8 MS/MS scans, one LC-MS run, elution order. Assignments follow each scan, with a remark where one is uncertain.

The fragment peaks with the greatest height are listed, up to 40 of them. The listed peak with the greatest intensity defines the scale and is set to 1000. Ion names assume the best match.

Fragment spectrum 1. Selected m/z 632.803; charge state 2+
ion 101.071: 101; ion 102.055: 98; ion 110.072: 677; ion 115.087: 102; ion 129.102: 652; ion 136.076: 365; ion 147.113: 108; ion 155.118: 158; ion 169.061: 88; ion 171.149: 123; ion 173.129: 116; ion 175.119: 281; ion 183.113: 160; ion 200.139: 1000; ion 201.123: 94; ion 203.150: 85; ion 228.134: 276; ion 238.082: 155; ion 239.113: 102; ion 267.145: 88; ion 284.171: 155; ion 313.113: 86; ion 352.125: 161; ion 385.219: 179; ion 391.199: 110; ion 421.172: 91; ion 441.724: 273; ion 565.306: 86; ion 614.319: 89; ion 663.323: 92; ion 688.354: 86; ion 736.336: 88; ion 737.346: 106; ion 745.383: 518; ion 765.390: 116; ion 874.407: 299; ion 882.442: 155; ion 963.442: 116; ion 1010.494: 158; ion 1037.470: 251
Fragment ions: {"147.113": "y1 +K", "284.171": "y2 +H", "385.219": "y3 +T", "874.407": "y7", "1037.470": "y8 +Y", "228.134": "b2 +NL", "391.199": "b3 +Y", "129.102": "y1-H2O", "267.145": "y2-NH3", "200.139": "a2", "173.129": "VT-CO internal", "183.113": "VT-H2O internal", "201.123": "VT internal", "239.113": "TH internal", "102.055": "imm(E)", "110.072": "imm(H)", "136.076": "imm(Y)"}
First choice: NLYSC[+71.0371]EVTHK, probability 0.80
Precursor neutral mass: 1263.591 Da

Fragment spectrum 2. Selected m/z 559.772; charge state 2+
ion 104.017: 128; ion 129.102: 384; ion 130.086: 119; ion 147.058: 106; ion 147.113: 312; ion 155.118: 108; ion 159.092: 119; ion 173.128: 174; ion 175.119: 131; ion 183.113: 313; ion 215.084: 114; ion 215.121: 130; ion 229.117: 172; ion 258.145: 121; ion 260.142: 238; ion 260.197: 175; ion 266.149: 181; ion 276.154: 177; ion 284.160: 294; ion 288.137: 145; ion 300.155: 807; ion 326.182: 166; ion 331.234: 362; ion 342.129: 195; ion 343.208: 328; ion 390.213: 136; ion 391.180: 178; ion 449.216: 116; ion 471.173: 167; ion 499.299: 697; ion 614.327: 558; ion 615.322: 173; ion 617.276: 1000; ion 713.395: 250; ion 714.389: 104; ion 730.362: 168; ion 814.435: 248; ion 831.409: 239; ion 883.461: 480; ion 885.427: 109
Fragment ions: {"147.113": "y1 +K", "276.154": "y2 +E", "391.180": "y3 +D", "617.276": "y5 +PE", "730.362": "y6 +L", "831.409": "y7 +T", "288.137": "b2 +LC[+71.0371]", "129.102": "y1-H2O", "130.086": "y1-NH3", "258.145": "y2-H2O", "260.142": "a2", "342.129": "PED internal", "471.173": "PEDE internal"}
First choice: LC[+71.0371]TLPEDEK, probability 0.90
Precursor neutral mass: 1117.529 Da

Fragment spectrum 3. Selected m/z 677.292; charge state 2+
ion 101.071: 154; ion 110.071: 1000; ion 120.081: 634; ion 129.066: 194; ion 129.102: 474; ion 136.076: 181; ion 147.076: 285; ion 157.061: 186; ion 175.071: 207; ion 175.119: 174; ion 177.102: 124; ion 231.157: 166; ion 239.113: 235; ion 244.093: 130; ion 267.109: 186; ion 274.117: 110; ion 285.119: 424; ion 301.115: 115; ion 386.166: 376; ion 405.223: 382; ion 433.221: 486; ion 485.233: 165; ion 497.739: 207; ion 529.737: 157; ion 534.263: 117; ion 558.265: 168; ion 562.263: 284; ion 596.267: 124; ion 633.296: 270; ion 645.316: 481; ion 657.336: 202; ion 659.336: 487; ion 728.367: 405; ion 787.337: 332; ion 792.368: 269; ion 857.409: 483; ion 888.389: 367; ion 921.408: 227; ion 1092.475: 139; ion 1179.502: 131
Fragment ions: {"285.119": "y2 +HE", "386.166": "y3 +T", "485.233": "y4 +V", "787.337": "y6 +C[+71.0371]Q", "888.389": "y7 +T", "1092.475": "y9 +GF", "1179.502": "y10 +S", "175.071": "b2 +SS", "267.109": "y2-H2O", "596.267": "y5-NH3", "157.061": "b2-H2O", "244.093": "b3-H2O", "301.115": "b4-H2O", "147.076": "a2", "239.113": "TH internal", "101.071": "imm(Q)", "110.071": "imm(H)", "120.081": "imm(F)"}
First choice: SSSGFTC[+71.0371]QVTHE, probability 0.90
Precursor neutral mass: 1352.569 Da

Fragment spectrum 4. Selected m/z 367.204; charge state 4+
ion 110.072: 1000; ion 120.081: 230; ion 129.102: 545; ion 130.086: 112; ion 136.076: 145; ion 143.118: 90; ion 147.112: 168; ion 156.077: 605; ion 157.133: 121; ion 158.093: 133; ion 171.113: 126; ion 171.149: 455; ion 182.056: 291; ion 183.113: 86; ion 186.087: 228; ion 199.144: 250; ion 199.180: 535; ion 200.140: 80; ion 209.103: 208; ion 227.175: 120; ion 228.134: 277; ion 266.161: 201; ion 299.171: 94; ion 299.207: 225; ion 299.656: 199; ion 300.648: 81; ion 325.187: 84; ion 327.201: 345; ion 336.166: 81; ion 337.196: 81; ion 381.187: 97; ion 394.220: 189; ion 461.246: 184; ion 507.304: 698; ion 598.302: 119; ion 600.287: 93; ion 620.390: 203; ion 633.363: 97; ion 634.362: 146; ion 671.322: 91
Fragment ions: {"156.077": "y1 +H", "600.287": "y4 +H[Oxidation]KY", "300.648": "y4++", "671.322": "y5 +A", "336.166": "y5++", "199.144": "b2 +VV", "327.201": "b4 +AG", "171.149": "a2", "299.207": "a4", "228.134": "VAG internal", "299.171": "NAL internal", "110.072": "imm(H)", "136.076": "imm(Y)"}
First choice: VVAGVANALAH[Oxidation]KYH, probability 0.35
Precursor neutral mass: 1464.787 Da

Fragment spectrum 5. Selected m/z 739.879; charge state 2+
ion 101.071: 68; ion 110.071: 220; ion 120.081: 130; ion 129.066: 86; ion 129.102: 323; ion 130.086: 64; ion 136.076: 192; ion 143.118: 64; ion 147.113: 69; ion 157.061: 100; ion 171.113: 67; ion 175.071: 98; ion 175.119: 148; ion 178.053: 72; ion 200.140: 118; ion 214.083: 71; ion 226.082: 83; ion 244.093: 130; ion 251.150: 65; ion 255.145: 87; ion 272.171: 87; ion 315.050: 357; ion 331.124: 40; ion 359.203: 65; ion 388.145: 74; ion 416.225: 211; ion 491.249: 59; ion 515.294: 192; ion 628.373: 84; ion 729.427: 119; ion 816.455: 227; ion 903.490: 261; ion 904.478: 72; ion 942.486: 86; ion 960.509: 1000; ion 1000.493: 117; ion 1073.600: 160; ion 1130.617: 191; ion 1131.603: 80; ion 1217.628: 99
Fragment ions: {"175.119": "y1 +R", "272.171": "y2 +P", "359.203": "y3 +S", "416.225": "y4 +G", "515.294": "y5 +V", "628.373": "y6 +I", "729.427": "y7 +T", "816.455": "y8 +S", "903.490": "y9 +S", "960.509": "y10 +G", "1073.600": "y11 +L", "1130.617": "y12 +G", "175.071": "b2 +SS", "255.145": "y2-NH3", "157.061": "b2-H2O", "244.093": "b3-H2O", "331.124": "b4-H2O", "388.145": "b5-H2O", "143.118": "GL-CO internal", "171.113": "GL internal"}
First choice: SSSSGLGSSTIVGSPR, probability 0.99
Monoisotopic mass: 1477.7372 Da
From protein: Myeloid associated differentiation marker (MYADM, A0A8D1RZD6)
Protein positions: 84-99
Organism: Sus scrofa
Precursor neutral mass: 1477.743 Da
Residues whose order the peaks leave open: none

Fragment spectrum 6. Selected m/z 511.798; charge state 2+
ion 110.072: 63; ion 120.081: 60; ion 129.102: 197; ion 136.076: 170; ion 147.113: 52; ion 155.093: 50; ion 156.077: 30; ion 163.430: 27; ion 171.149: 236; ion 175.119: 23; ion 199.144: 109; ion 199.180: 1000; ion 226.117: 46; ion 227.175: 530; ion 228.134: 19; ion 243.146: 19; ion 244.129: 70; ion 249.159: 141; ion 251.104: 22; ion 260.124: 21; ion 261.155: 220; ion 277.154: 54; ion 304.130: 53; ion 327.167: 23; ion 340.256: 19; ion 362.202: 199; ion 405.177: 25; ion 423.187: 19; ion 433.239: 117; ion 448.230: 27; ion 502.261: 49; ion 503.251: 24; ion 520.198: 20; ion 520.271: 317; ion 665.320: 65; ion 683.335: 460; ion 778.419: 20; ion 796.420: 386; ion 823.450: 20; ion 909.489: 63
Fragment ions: {"147.113": "y1 +K", "261.155": "y2 +N", "362.202": "y3 +T", "433.239": "y4 +A", "520.271": "y5 +S", "683.335": "y6 +Y", "796.420": "y7 +I", "227.175": "b2 +LL", "340.256": "b3 +I", "129.102": "y1-H2O", "243.146": "y2-H2O", "244.129": "y2-NH3", "502.261": "y5-H2O", "665.320": "y6-H2O", "199.180": "a2", "249.159": "IY-CO internal", "251.104": "YS internal", "260.124": "SAT internal", "277.154": "IY internal", "423.187": "YSAT internal", "136.076": "imm(Y)"}
First choice: LLIYSATNK, probability 0.75
Precursor neutral mass: 1021.581 Da

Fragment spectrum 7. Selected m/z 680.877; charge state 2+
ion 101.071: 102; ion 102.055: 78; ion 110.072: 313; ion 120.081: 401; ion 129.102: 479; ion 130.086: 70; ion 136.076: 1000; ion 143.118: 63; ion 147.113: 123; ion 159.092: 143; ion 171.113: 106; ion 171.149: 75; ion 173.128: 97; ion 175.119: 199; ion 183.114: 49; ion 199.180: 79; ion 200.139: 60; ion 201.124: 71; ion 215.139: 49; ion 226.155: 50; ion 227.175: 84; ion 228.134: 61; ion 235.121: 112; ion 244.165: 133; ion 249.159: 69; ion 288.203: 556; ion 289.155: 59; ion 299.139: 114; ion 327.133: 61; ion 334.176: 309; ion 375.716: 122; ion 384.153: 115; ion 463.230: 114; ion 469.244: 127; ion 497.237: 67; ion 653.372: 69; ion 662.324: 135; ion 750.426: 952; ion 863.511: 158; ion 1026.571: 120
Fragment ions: {"175.119": "y1 +R", "288.203": "y2 +L", "653.372": "y5 +HLD", "750.426": "y6 +P", "375.716": "y6++", "863.511": "y7 +L", "1026.571": "y8 +Y", "171.113": "b2 +LG", "334.176": "b3 +Y", "497.237": "b4 +Y", "143.118": "a2", "469.244": "a4", "235.121": "PH internal", "299.139": "YY-CO internal", "327.133": "YY internal", "384.153": "GYY internal", "463.230": "PHLD internal", "110.072": "imm(H)", "136.076": "imm(Y)"}
First choice: LGYYLPHLDLR with an M+1 precursor, probability 0.99
Monoisotopic mass: 1358.7347 Da
From protein: SEA domain-containing protein (A0A8D0I471)
Protein positions: 242-252
Organism: Sus scrofa
Precursor neutral mass: 1359.739 Da (M+1 peak)
Residues whose order the peaks leave open: L1-G2, H7-D9

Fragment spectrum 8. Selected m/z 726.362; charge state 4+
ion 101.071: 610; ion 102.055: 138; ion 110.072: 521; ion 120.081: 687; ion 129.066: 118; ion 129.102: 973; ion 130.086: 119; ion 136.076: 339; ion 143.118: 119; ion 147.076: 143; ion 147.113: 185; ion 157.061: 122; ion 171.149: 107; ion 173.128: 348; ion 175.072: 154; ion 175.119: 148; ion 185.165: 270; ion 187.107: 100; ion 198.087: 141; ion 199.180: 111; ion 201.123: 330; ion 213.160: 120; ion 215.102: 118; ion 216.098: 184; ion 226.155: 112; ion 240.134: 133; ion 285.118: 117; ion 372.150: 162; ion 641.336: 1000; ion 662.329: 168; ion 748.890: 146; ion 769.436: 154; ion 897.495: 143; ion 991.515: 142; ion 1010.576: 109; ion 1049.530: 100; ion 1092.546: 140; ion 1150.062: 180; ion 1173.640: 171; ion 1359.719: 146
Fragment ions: {"175.119": "y1 +R", "641.336": "y6", "769.436": "y7 +K", "897.495": "y8 +Q", "1010.576": "y9 +L", "1173.640": "y10 +Y", "1359.719": "y11 +W", "748.890": "y12++ +H", "991.515": "y17++", "1092.546": "y19++ +SD", "1150.062": "y20++ +D", "175.072": "b2 +SS", "157.061": "b2-H2O", "285.118": "b3-H2O", "372.150": "b4-H2O", "147.076": "a2", "173.128": "SL-CO internal", "185.165": "LV-CO internal", "187.107": "VD-CO internal", "198.087": "SQ-H2O internal", "201.123": "SL internal", "213.160": "LV internal", "215.102": "VD internal", "216.098": "SQ internal", "226.155": "KP internal", "101.071": "imm(Q)", "110.072": "imm(H)", "136.076": "imm(Y)"}
First choice: SSQSLVDSDGDSLLHWYLQKPGQSPR with an M+2 precursor, probability 0.90
Monoisotopic mass: 2899.4100 Da
Precursor neutral mass: 2901.419 Da (M+2 peak)
Residues whose order the peaks leave open: Q3-V6, S8-D9, G10-L14, P21-P25

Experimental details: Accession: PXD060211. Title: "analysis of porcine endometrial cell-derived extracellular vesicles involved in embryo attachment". The origin of the sample is Sus scrofa domesticus. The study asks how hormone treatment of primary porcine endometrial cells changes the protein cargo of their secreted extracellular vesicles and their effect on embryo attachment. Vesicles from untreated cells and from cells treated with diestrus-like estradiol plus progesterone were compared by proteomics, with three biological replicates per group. EVs isolated from serum-free conditioned medium of primary endometrial cells; proteins separated by 12.5% SDS-PAGE, in-gel trypsin digestion; nano-RP C18 LC (100 min gradient) on Q Exactive Plus, DDA; emPAI quantification. Sample conditions: strain: primary endometrial cells; material: extracellular vesicles from cell culture medium; medium: DMEM without fetal bovine serum. The proteins underwent trypsin digestion.